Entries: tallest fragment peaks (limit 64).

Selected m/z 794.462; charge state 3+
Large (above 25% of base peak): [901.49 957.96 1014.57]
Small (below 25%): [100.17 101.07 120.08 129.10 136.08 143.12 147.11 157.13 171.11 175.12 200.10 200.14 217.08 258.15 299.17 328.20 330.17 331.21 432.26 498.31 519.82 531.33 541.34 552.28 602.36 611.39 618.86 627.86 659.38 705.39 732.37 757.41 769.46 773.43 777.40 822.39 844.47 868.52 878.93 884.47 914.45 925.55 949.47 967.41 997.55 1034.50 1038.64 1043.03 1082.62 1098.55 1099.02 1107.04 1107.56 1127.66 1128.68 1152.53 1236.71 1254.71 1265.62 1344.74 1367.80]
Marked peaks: y1 +R 175.12; y3 +GV 331.21; y4 +T 432.26; y5 +V 531.33; y6 +A 602.36; y7 +G 659.38; y8 +N 773.43; y9 +A 844.47; y10 +G 901.49; y11 +L 1014.57; y12 +I 1127.66; b2 +AK 200.14; b4 +GA 328.20; b6 +AV 498.31; b7 +L 611.39; b9 +TG 769.46; b10 +V 868.52; b11 +G 925.55; b12 +I 1038.64; b12 2+ 519.82; b14 +SE 1254.71; b14 2+ 627.86; b15 +I 1367.80; y10-NH3 884.47; y11-NH3 997.55; y24-H2O 2+ 1082.62; b14-H2O 1236.71; b14-H2O 2+ 618.86; AV-CO internal 143.12; AV internal 171.11; GAA internal 200.10; SE internal 217.08; TGV internal 258.15; GAAV internal 299.17; ISE internal 330.17
Best candidate: AKGAAVLTGVGISEILGANGAVTGVR
How sure: very strong, 99%
PTMs: none; Monoisotopic mass: 2380.3438 Da; Backbone bonds with an ion: 19 of 25; Neutral mass: 2380.364 Da; Order not fixed by the main ion series: A1-K2, G3-A4, A5-V6, T8-G9, S13-E14, G24-V25

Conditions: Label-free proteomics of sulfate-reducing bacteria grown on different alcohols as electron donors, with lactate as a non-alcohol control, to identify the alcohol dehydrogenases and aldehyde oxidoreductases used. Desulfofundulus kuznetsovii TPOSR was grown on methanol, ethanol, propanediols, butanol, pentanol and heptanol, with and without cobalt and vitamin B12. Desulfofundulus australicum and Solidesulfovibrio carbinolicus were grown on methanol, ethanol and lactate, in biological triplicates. Sample details: material: cells; genotype: wild type; treatment: electron donor: methanol; dose: 20 mM; medium: sulfate basal medium with cobalt and vitamin B12; time: mid-exponential phase. Proteins were cut into peptides with trypsin. The fragmentation method was HCD, and the measurements were made on Orbitrap Exploris 480.